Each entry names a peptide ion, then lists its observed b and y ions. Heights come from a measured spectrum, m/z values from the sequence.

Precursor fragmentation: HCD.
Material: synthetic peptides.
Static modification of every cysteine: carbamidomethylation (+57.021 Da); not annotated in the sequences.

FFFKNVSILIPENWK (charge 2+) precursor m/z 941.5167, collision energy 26
147.113|0.031 y1
295.144|0.056 b2
673.330|1.000 y5
684.350|0.055 b5
720.914|0.059 y12²⁺
783.419|0.179 b6
786.414|0.145 y6
794.448|0.068 y13²⁺
899.499|0.069 y7
1096.619|0.055 b9
1099.615|0.283 y9
1198.683|0.065 y10
1209.703|0.282 b10
1312.726|0.183 y11

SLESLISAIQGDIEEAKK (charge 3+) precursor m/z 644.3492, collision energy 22
201.123|0.390 b2
330.166|0.110 b3
417.198|0.034 b4
530.282|0.052 b5
601.325|0.052 y11²⁺
643.366|0.029 b6
644.841|0.630 y12²⁺
701.383|0.461 y13²⁺
757.925|0.135 y14²⁺
801.435|0.545 b8
801.441|0.545 y15²⁺
865.962|1.000 y16²⁺

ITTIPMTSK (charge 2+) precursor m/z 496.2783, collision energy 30
147.113|0.046 y1
215.139|0.190 b2
234.145|0.028 y2
282.147|0.043 y5²⁺
316.187|0.021 b3
335.193|0.090 y3
466.233|0.034 y4
563.286|1.000 y5
676.370|0.107 y6
777.417|0.442 y7
878.465|0.264 y8

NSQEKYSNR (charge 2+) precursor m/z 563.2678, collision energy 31
175.119|0.176 y1
202.082|0.196 b2
289.162|0.073 y2
330.141|0.176 b3
334.180|0.046 y5²⁺
376.194|0.451 y3
398.701|0.016 y6²⁺
459.183|0.176 b4
462.730|0.183 y7²⁺
506.246|0.849 y8²⁺
539.257|1.000 y4
667.352|0.718 y5
750.342|0.061 b6
796.395|0.817 y6
837.374|0.015 b7
924.453|0.401 y7
1011.485|0.070 y8

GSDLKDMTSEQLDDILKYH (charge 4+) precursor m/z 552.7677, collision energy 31
145.061|0.284 b2
156.077|1.000 y1
260.088|0.165 b3
280.663|0.049 y4²⁺
308.650|0.023 b6²⁺
319.140|0.495 y2
337.205|0.118 y5²⁺
339.519|0.013 y8³⁺
373.172|0.124 b4
374.171|0.038 b7²⁺
394.719|0.161 y6²⁺
424.695|0.055 b8²⁺
447.235|0.447 y3
452.232|0.374 y7²⁺
454.230|0.040 y11³⁺
468.211|0.032 b9²⁺
501.267|0.046 b5
508.774|0.592 y8²⁺
560.319|0.625 y4
572.803|0.423 y9²⁺
612.633|0.097 y15³⁺
616.294|0.340 b6
637.325|0.273 y10²⁺
650.328|0.056 y16³⁺
680.841|0.591 y11²⁺
688.670|0.122 y17³⁺
731.365|0.140 y12²⁺
747.334|0.357 b7
788.430|0.188 y6
796.885|0.018 y13²⁺
848.382|0.143 b8
854.398|0.061 y14²⁺
903.457|0.409 y7
935.414|0.074 b9
1016.541|0.191 y8
1064.456|0.019 b10
1144.600|0.024 y9

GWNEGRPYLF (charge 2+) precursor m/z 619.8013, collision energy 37
166.086|1.000 y1
244.108|0.282 b2
279.170|0.109 y2
358.151|0.051 b3
539.286|0.064 y4
700.316|0.127 b6
752.409|0.420 y6
881.452|0.249 y7
960.432|0.106 b8
995.495|0.595 y8

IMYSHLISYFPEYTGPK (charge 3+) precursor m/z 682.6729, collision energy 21
122.586|0.001 y2²⁺
245.132|0.070 b2
301.187|0.010 y3
373.189|0.019 b6²⁺
396.200|0.595 y7²⁺
402.235|0.009 y4
408.195|0.004 b3
429.731|0.020 b7²⁺
469.735|0.164 y8²⁺
473.247|0.031 b8²⁺
551.266|0.012 y9²⁺
554.778|0.079 b9²⁺
565.298|0.027 y5
594.782|0.010 y10²⁺
628.313|0.074 b10²⁺
632.286|0.016 b5
694.341|0.049 y6
741.360|0.004 b12²⁺
745.370|0.056 b6
776.396|0.012 y13²⁺
791.393|1.000 y7
819.912|0.012 y14²⁺
858.454|0.073 b7
873.416|0.004 b14²⁺
901.443|0.215 y15²⁺
938.462|0.112 y8
945.486|0.081 b8
966.964|0.065 y16²⁺
1101.525|0.029 y9
1108.550|0.158 b9
1188.557|0.060 y10
1255.618|0.124 b10
1301.641|0.012 y11
1414.725|0.003 y12

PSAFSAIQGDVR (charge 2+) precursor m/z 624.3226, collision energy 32
175.119|0.099 y1
185.092|0.303 b2
256.129|0.420 b3
274.187|0.862 y2
389.214|0.021 y3
403.198|0.100 b4
446.236|0.136 y4
490.230|0.045 b5
496.762|0.007 y9²⁺
561.267|0.076 b6
574.294|0.321 y5
674.351|0.038 b7
687.378|0.370 y6
758.416|0.406 y7
802.409|0.025 b8
845.448|1.000 y8
974.458|0.065 b10
992.516|0.593 y9
1063.553|0.579 y10
1150.585|0.664 y11

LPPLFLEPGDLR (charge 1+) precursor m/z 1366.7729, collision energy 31
175.119|0.059 y1
211.144|0.043 b2
288.203|1.000 y2
308.197|0.041 b3
557.304|0.457 y5
568.349|0.092 b5
681.433|0.054 b6
810.476|0.164 b7
1079.577|0.131 b10
1156.636|0.122 y10
1192.661|0.042 b11

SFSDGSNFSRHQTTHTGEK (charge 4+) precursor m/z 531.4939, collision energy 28
147.113|0.023 y1
235.108|0.162 b2
286.145|0.002 y5²⁺
322.140|0.012 b3
333.177|0.010 y3
434.225|0.018 y4
451.222|0.013 y8²⁺
514.918|0.005 y13³⁺
518.231|0.008 b14³⁺
519.752|0.013 y9²⁺
543.929|0.023 y14³⁺
562.936|0.181 y15³⁺
571.283|0.013 y5
597.802|0.013 y10²⁺
601.279|0.168 y16³⁺
630.289|1.000 y17³⁺
641.318|0.061 y11²⁺
659.621|0.005 b18³⁺
672.331|0.016 y6
679.312|0.026 y18³⁺
714.853|0.062 y12²⁺
771.874|0.063 y13²⁺
773.379|0.034 y7
815.390|0.036 y14²⁺
843.901|0.113 y15²⁺
901.414|0.034 y16²⁺
901.437|0.034 y8
944.930|0.004 y17²⁺
1038.496|0.004 y9

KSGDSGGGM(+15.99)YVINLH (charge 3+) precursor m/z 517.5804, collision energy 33
137.081|0.036 b3²⁺
156.077|1.000 y1
216.134|0.011 b2
248.648|0.009 y4²⁺
266.622|0.010 b6²⁺
269.161|0.208 y2
273.156|0.007 b3
295.132|0.055 b7²⁺
298.182|0.013 y5²⁺
323.643|0.062 b8²⁺
379.713|0.007 y6²⁺
383.204|0.185 y3
388.183|0.017 b4
397.161|0.088 b9²⁺
453.231|0.009 y7²⁺
475.215|0.011 b5
478.693|0.010 b10²⁺
496.288|0.384 y4
532.236|0.022 b6
589.258|0.041 b7
595.356|0.134 y5
646.279|0.375 b8
758.420|0.081 y6
793.315|0.167 b9
956.378|0.069 b10
1055.446|0.009 b11